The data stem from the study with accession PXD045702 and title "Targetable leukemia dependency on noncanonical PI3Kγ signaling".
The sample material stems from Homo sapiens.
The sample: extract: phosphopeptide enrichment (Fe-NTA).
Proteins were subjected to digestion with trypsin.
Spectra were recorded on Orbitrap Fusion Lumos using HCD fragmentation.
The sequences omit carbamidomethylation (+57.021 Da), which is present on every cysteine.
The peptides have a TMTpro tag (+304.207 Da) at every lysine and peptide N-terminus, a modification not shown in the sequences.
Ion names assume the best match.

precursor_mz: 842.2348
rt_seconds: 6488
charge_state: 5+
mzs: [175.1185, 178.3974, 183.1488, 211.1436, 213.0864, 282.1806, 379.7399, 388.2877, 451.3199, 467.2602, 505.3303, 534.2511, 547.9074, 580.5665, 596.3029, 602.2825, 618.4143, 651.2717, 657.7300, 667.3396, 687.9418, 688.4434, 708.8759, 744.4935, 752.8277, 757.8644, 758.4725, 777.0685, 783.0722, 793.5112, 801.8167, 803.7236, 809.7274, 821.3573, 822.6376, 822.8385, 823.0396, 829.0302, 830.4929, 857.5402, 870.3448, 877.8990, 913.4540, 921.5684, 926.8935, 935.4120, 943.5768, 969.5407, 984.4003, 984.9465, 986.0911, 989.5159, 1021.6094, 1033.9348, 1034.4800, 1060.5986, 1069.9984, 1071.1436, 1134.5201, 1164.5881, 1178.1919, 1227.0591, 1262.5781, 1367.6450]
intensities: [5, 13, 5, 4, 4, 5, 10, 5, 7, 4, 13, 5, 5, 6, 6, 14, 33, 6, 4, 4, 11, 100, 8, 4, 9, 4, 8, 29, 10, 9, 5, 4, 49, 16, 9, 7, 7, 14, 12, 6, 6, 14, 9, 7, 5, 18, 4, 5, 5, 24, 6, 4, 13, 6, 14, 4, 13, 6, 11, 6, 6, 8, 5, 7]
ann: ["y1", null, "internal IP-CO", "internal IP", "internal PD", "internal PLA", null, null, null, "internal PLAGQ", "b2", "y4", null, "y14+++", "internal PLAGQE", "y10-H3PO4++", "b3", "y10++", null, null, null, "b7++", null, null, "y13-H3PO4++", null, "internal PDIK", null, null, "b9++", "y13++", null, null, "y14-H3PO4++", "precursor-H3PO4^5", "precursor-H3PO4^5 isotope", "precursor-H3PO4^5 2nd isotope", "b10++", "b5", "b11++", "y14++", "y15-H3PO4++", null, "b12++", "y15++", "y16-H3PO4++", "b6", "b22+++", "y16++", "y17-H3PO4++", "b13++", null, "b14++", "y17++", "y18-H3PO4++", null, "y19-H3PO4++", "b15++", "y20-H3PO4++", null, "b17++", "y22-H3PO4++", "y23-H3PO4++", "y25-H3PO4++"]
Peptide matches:
1) SLIPDIKPLAGQEAVVDLHADDSRIS(ph)EDETER (75%)
2) SLIPDIKPLAGQEAVVDLHADDS(ph)RISEDETER (20%)
Too few site-determining ions to place the modification firmly.
Source protein: Apoptotic chromatin condensation inducer in the nucleus (ACIN1, Q9UKV3)
Position in protein: 873-904
Precursor neutral mass: 4206.138 Da